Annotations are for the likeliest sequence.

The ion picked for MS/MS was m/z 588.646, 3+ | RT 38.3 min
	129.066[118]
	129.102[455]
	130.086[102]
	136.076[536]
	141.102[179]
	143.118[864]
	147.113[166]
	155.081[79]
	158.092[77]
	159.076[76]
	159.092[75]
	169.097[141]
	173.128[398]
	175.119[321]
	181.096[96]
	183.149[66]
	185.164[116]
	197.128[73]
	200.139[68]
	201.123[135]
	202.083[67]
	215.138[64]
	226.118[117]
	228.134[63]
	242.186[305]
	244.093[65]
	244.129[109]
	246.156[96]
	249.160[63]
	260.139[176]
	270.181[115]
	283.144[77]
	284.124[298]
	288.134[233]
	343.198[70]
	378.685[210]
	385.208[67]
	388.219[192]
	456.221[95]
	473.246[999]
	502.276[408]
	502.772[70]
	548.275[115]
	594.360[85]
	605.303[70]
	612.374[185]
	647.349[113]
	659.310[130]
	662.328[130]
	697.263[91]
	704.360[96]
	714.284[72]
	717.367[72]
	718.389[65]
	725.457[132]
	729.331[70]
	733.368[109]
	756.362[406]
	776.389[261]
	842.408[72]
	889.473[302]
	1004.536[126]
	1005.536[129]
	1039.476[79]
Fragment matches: 175.119 y1 +R, 473.246 y4 +PNS, 659.310 y6 +AD, 756.362 y7 +P, 378.685 y7++, 1039.476 y10 +PAD, 270.181 b2 +[Carbamidomethyl]-LV, 385.208 b3 +D, 612.374 b5 +KV, 725.457 b6 +I, 158.092 y1-NH3, 456.221 y4-NH3, 594.360 b5-H2O, 143.118 a1, 242.186 a2, 284.124 internal-PAD, 343.198 internal-VDK
Putative IDs:
1. [Carbamidomethyl]-LVDKVIPADPADPNSR: weak, 55%
2. LVD[Carbamidomethyl]KVIPADPADPNSR: very weak, 15%
3. another sequence or form: very weak, 30%
Neutral mass: 1762.916 Da

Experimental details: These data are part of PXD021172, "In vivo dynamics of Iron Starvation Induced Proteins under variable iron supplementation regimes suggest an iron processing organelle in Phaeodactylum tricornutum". Material from Phaeodactylum tricornutum was analysed. Experimental condition: material: cells. The proteins underwent trypsin digestion. The instrument in this experiment was Q Exactive Plus.